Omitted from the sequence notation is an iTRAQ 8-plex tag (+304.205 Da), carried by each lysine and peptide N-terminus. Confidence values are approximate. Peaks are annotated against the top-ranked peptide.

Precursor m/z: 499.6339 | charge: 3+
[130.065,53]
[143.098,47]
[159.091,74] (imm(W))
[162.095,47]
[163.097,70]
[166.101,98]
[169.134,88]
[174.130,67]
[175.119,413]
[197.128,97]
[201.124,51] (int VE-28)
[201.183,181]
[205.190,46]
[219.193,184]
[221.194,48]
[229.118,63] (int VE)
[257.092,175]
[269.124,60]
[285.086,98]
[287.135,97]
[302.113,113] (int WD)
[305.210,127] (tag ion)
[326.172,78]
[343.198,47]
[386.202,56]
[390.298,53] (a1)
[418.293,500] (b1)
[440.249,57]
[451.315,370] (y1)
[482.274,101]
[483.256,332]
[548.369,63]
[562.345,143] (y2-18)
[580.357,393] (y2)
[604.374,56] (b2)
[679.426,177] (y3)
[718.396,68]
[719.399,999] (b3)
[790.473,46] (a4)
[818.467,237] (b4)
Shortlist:
1. IWDVVEK - secure
Monoisotopic mass: 1495.8860 Da; Precursor error: -4.1 ppm; Intensity explained: 56%; Cleavages seen: 6 of 6; Precursor neutral mass: 1495.880 Da; Residues the ladder does not order: none

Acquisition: Sample: Bos taurus. Experimental condition: material: serum; extract: abundant protein depletion (ProteoMiner), tryptic peptides. Proteolysis: trypsin. Acquisition: HCD on LTQ Orbitrap.